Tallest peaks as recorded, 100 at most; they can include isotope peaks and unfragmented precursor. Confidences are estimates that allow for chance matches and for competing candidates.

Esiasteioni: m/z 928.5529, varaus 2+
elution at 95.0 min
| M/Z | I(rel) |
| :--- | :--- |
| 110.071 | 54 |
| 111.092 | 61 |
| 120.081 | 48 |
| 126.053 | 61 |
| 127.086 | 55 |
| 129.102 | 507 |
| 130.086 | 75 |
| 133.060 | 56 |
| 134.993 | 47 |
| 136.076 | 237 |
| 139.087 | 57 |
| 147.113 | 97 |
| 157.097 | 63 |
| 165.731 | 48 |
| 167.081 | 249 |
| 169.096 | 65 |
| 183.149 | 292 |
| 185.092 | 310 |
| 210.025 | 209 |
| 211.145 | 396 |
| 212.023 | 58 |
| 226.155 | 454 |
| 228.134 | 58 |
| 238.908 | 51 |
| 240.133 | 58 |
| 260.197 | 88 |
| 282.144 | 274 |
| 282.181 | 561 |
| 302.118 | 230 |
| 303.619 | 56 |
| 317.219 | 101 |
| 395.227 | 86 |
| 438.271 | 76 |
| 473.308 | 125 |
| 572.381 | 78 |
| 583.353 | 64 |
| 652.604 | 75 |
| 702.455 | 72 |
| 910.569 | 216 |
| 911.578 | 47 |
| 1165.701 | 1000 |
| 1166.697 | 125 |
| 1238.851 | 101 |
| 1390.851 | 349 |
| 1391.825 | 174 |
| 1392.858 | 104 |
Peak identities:
  129.10 y1-H2O+
  130.09 y1-NH3+
  147.11 y1+
  157.10 a2+
  167.08 b2-H2O+
  169.10 internal-AP
  183.15 internal-PL-CO
  185.09 b2+
  211.15 internal-PL
  226.16 internal-PK
  228.13 internal-QV
  260.20 y2+
  282.14 b3+
  282.18 internal-APL
  317.22 y3+
  395.23 b4+
  438.27 internal-PLQV
  473.31 y5+
  572.38 y6+
  583.35 y12++
  910.57 y9+
  911.58 y9+ 13C
  1165.70 y12+
  1166.70 y12+ 13C
  1390.85 y14+
Potential peptides: {"[+42.0106]-AAPLAPKPGTPLQVGVGLK": "high"}
PTMs: acetylation on the N-terminus | Chemical formula: C86H146N22O23 | Precursor error: -1.0 ppm | Explained intensity: 75% | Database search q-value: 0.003 | Precursor neutral mass: 1855.091 Da | Stretches of unproven order: A1-A2, P6-K7, P8-T10, P11-Q13, G15-V16

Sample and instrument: For digestion, trypsin was used. Recorded on Q Exactive HF.